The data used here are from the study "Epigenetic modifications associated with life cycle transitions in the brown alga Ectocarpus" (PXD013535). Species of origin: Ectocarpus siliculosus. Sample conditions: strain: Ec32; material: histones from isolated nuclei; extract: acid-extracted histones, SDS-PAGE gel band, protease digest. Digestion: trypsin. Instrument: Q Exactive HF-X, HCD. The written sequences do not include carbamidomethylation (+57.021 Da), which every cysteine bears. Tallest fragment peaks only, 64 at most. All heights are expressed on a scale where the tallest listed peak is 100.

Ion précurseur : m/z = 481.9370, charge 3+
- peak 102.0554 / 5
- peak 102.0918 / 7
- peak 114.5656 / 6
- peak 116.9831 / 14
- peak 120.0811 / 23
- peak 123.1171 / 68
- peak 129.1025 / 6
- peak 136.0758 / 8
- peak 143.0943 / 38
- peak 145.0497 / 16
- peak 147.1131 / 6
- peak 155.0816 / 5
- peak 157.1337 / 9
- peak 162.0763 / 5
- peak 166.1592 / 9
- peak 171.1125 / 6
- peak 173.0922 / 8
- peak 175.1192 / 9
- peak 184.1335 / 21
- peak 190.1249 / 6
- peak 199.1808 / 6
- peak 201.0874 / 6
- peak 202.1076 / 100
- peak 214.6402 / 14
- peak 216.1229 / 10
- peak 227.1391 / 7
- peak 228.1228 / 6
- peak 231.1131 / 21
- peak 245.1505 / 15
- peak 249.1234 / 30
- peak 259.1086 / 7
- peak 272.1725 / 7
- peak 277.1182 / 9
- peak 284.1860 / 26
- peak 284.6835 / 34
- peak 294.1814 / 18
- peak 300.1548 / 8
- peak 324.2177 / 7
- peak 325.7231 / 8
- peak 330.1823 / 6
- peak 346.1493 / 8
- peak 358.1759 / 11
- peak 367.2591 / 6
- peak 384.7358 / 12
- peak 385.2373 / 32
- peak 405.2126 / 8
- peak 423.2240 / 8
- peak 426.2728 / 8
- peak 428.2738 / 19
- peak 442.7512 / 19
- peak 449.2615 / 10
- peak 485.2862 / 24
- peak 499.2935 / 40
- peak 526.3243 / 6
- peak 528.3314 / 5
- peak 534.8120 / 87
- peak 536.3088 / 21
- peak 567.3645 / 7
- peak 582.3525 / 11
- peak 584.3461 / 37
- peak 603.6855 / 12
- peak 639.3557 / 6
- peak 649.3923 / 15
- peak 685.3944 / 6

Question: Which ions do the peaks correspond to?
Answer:
102.0554 a1
120.0811 Imm-F
175.1192 y1
214.6402 y3^2
249.1234 a2
259.1086 b2-H2O
272.1725 y2
277.1182 b2
300.1548 internal-ALD
358.1759 b3-H2O
385.2373 y6^2
428.2738 y3
442.7512 y7^2
499.2935 y8^2
534.8120 y9^2
584.3461 y10^2
639.3557 y5-NH3

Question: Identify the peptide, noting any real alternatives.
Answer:
  EFVALDIIDRPR, confident, 99%

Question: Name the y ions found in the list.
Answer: y1, y2, y3, y6, y7, y8, y9 and y10.

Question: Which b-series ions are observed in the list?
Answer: b2.

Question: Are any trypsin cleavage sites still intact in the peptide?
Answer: None were missed.

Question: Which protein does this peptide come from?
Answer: Imm downregulated 15 (Esi_0008_0225, D7G761), residues 229 to 240.